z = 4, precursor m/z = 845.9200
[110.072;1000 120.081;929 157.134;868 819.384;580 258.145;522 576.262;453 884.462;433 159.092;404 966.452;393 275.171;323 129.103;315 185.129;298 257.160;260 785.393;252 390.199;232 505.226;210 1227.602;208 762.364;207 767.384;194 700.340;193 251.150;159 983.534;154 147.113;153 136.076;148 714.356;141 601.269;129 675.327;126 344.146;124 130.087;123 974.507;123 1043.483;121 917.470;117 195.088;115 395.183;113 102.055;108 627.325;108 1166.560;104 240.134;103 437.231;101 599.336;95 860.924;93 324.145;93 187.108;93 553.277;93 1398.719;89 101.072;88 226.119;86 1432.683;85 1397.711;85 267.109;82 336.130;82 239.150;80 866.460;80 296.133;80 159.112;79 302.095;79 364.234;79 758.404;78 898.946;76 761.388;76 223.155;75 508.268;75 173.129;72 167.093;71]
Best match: (+43.01)-IFTGHTAVVEDVSWHLLHESLFGSVADDQK
Posterior probability: 90%
Could also be: n/a
PTMs: carbamylation on the N-terminus | Chemical formula: C152H226N40O48 | Mass error: +1.1 ppm | Matched intensity: 63% | Backbone bonds with an ion: 11 of 29
Fragment matches: y1 147.11; y2 275.17; y3 390.20; y4 505.23; y5 576.26; y6 675.33; y7 762.36; y8 819.38; y9 966.45; y11 1166.56; b6 700.34; y1-NH3 130.09; y2-H2O 257.16; y2-NH3 258.15; a1 129.10; int. VS-CO 159.11; int. GH-CO 167.09; int. VS 187.11; int. GH 195.09; int. HL-CO 223.16; int. HL 251.15; int. HE 267.11; int. TGH 296.13; int. ADD 302.10; int. WH 324.15; int. VED 344.15; int. HLL 364.23; int. WHL 437.23; immonium Q 101.07; immonium E 102.06; immonium H 110.07; immonium F 120.08; immonium W 159.09

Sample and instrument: Taxonomy: Homo sapiens. Sample details: material: peripheral blood mononuclear cells; treatment: untreated control; extract: cytoplasmic proteins; method: LC-MS/MS, Q Exactive. Ion dissociation was performed by HCD.